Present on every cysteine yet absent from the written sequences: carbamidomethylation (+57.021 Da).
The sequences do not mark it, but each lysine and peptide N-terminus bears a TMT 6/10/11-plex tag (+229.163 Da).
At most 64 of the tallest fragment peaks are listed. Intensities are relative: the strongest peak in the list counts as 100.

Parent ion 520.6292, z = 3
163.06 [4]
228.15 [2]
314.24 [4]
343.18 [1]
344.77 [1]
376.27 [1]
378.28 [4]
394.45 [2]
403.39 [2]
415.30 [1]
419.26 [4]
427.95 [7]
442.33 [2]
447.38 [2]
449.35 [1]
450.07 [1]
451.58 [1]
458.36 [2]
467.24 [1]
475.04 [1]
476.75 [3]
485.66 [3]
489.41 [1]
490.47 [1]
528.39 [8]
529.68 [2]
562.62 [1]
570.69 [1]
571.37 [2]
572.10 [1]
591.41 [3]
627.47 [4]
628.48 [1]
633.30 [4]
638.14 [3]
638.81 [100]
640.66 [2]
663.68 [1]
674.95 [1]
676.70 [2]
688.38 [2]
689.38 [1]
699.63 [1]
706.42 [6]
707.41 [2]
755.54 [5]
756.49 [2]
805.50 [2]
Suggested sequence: NAIVQVDATPFR (firm, 99%)
Error: -0.8 ppm; Intensity explained: 23%; Bonds covered: 6 of 11; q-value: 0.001; Protein: 40S ribosomal protein S8 (PECAL_3P19810, A0A8J2SGD0); Position in protein: 99-110; Species: Pelagomonas calceolata; Precursor neutral mass: 1558.866 Da; Stretches of unproven order: N1-I3, A8-T9, P10-R12
Peak annotations: y7 2+ (403.39); y3 (419.26); b6 2+ (427.95); b3 (528.39); b9 2+ (571.37); y5 (591.41); b4 (627.47); b4 isotope (628.48); y6-H2O (688.38); y6 (706.42); y6 isotope (707.41); b5 (755.54); b5 isotope (756.49)

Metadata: Material from Pelagomonas calceolata was analysed. The sample: strain: CCMP1756; material: cells; medium: Aquil synthetic seawater; mixed conditions: iron replete, deplete and resupply at high and low light, day and night, plus pooled reference; fraction: 10. Proteins were cut into peptides with trypsin. MS2 spectra: CID, acquired on LTQ Orbitrap Velos. Fragment m/z values are accurate only to about 0.5.